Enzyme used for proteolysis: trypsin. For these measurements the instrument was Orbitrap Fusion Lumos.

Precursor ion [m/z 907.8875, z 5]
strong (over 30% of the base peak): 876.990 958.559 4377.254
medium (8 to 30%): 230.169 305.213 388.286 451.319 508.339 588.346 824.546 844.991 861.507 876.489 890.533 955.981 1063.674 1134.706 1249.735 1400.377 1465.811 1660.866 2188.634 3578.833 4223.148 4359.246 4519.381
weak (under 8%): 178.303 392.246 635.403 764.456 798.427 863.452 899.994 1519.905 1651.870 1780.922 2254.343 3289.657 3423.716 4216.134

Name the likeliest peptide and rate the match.
(+304.21)-SK(+304.21)PAAADSEGEEEEEDTAK(+304.21)EK(+304.21)EPPQQGK(+304.21)
ID confidence: very high

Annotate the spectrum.
305.213 intact tag, 392.246 b1, 451.319 y1, 508.339 y2, 764.456 y4, 824.546 b2, 861.507 y5, 958.559 y6, 1063.674 b5, 1134.706 b6, 1249.735 b7, 1465.811 b9, 1519.905 y8, 1651.870 b11, 1780.922 b12

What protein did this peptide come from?
ATP-binding cassette sub-family F member 1 (Abcf1, Q6P542), residues 187 to 214.

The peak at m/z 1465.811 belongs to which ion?
Identity of m/z 1465.811: b9 - the first 9 residues (SKPAAADSE), charge 1+.

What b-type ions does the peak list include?
b1, b2, b5, b6, b7, b9, b11 and b12.